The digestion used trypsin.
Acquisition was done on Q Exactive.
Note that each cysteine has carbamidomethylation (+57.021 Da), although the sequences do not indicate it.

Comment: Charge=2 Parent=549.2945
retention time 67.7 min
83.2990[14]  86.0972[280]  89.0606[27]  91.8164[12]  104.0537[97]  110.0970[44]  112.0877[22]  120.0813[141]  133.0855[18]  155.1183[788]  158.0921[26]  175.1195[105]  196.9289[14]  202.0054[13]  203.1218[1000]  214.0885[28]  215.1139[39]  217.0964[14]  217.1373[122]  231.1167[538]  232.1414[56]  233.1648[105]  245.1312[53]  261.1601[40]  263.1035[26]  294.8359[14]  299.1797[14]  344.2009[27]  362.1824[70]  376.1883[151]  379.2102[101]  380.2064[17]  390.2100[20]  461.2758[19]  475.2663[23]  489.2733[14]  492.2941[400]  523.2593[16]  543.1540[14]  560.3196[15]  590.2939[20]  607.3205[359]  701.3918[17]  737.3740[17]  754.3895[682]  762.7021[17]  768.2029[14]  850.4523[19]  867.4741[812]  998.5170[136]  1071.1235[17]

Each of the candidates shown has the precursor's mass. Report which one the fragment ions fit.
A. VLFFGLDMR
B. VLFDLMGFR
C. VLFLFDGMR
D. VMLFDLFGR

D
Counting the matched b and y ions gives 2 for A, 3 for B, 2 for C and 10 for D.

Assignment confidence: very strong, 99%
Interpreted peaks:
  86.0972 imm. L/I
  104.0537 imm. M
  112.0877 imm. R-NH3
  120.0813 imm. F
  158.0921 y1-NH3
  175.1195 y1
  203.1218 a2
  215.1139 y2-NH3
  217.1373 int(ML-CO)
  231.1167 b2
  232.1414 y2
  233.1648 int(LF-CO)
  245.1312 int(ML)
  261.1601 int(LF)
  263.1035 int(FD)
  344.2009 b3
  362.1824 y3-NH3
  376.1883 int(LFD)
  379.2102 y3
  475.2663 y4-NH3
  489.2733 int(LFDL)
  492.2941 y4
  523.2593 int(FDLF)
  590.2939 y5-NH3
  607.3205 y5
  754.3895 y6
  850.4523 y7-NH3
  867.4741 y7
  998.5170 y8